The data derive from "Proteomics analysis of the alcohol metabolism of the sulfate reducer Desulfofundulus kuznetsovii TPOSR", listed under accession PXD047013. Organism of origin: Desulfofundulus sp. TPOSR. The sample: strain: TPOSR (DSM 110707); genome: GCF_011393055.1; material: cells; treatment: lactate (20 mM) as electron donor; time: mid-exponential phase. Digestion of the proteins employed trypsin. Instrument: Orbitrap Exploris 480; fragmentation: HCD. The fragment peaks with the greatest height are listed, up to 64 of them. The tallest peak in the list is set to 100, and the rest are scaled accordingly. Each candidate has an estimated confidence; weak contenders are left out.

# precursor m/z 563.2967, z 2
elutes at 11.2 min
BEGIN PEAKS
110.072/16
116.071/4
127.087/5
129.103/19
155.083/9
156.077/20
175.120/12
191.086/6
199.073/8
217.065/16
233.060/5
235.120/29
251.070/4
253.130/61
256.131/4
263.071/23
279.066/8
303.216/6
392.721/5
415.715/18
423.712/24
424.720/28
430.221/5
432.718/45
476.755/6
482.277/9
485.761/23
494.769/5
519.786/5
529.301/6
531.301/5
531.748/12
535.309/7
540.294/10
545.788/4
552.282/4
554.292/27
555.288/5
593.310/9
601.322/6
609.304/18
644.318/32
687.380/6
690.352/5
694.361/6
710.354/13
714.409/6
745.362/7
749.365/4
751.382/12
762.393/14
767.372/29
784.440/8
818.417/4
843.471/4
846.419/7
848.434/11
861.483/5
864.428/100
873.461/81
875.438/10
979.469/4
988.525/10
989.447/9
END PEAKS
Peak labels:
110.072	H immonium
156.077	y1+
235.120	y2-H2O+
253.130	y2+
430.221	b3+
476.755	b8-H2O++
482.277	y4+
485.761	b8++
554.292	p-H2O++
644.318	b5+
745.362	b6+
873.461	b7+
Interpretation: SWRVDTKPH
Reliability: near certain
Mods: none; Calculated mass: 1124.5727 Da; Error: +5.5 ppm; Intensity explained: 34%; Backbone bonds with an ion: 5 of 8; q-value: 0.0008; Observed mass: 1124.579 Da; Residues whose order the peaks leave open: S1-R3, V4-D5